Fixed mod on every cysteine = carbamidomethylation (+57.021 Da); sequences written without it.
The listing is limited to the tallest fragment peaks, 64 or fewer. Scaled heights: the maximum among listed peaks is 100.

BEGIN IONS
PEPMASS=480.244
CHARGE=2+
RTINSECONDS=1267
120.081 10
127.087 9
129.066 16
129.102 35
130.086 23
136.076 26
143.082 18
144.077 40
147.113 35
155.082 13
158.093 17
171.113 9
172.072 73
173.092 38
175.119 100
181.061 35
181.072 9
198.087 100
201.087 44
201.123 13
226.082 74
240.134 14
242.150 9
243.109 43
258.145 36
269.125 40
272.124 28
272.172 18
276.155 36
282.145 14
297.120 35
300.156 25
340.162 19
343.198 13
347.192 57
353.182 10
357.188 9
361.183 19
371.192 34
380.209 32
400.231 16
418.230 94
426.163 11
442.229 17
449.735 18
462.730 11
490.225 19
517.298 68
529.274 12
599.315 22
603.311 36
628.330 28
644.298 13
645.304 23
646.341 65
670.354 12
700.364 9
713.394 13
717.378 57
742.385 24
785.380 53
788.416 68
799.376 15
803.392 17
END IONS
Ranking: {"(+43.01)-QAAEVAAEK": 0.99}
PTMs: carbamylation on the N-terminus | Elemental formula: C39H66N12O16 | Matched intensity: 56% | Cleavages seen: 8 of 8 | Protein match: Pre-mRNA-splicing factor RBM22 (RBM22, Q9NW64) | Protein positions: 278-286 | Organism: Homo sapiens | Precursor neutral mass: 958.473 Da
Peak labels: y4 418.230, b2-17 226.082, b1 172.072, y8 788.416, y5 517.298, y6 646.341, y3 347.192, y7 717.378, internal AE 201.087, b2 243.109, a1 144.077, internal AE-28 173.092, y2-18 258.145, y2 276.155, b3-17 297.120, y1-18 129.102, y1 147.113, internal AAEV 371.192, y6-18 628.330, internal AAE 272.124, internal AEV 300.156, y1-17 130.086, internal AA 143.082, internal AEV-18 282.145, b4-17 426.163, internal VAA 242.150, internal VA 171.113

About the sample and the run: Sample species: Homo sapiens. The sample: clinical group: histologically normal; time: adult; material: CD4+ T cells; extract: basic reversed-phase peptide fractionation; method: basic reversed-phase fractionation, LTQ Orbitrap Elite; fraction: 13. Proteolysis was carried out with trypsin. The spectra were recorded with HCD fragmentation.